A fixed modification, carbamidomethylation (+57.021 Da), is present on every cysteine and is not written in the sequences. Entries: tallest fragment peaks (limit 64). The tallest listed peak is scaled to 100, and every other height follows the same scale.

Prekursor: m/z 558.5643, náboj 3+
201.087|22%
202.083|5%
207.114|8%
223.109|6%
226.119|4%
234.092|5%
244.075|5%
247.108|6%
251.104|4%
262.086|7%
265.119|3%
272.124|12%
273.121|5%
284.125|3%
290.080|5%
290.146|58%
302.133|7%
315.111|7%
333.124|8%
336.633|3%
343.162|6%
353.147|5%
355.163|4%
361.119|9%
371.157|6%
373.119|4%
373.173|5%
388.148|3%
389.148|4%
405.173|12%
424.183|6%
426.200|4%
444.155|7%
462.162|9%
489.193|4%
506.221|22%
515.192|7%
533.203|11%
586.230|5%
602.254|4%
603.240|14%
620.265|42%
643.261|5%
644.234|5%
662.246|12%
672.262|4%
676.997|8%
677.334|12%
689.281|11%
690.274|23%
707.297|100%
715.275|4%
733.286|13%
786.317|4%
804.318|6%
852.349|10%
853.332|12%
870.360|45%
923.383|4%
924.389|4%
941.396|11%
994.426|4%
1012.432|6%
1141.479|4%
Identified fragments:
290.15	y2 +DR
405.17	y3 +D
506.22	y4 +T
620.27	y5 +N
707.30	y6 +S
870.36	y7 +Y
941.40	y8 +A
1012.43	y9 +A
1141.48	y10 +E
201.09	b2 +AE
361.12	b3 +C
462.16	b4 +T
533.20	b5 +A
662.25	b6 +E
733.29	b7 +A
804.32	b8 +A
273.12	y2-NH3
388.15	y3-NH3
489.19	y4-NH3
602.25	y5-H2O
603.24	y5-NH3
689.28	y6-H2O
690.27	y6-NH3
852.35	y7-H2O
853.33	y7-NH3
923.38	y8-H2O
994.43	y9-H2O
444.16	b4-H2O
515.19	b5-H2O
644.23	b6-H2O
715.28	b7-H2O
786.32	b8-H2O
333.12	a3
202.08	int SN
223.11	int YS-CO
234.09	int CT-CO
244.08	int CT-H2O
251.10	int YS
262.09	int CT
272.12	int AEA
284.13	int TAE-H2O
290.08	int EC
302.13	int TAE
343.16	int AEAA
373.17	int TAEA
924.39	y8-H2O 13C
First choice: AECTAEAAYSNTDDR
How sure: confident
Elemental formula: C65H100N20O30S
Mass error: +4.5 ppm
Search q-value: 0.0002
Source protein: Malic enzyme (LOC113518815, A0A6J1WUN0)
Residues: 490-504
Protein's organism: Galleria mellonella
Precursor neutral mass: 1672.671 Da

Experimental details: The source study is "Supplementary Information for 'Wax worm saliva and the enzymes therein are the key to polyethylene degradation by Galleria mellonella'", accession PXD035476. Biological source: Galleria mellonella. Sample details: material: saliva; time: larva; medium: beeswax. Protease: trypsin. The instrument used was Q Exactive HF.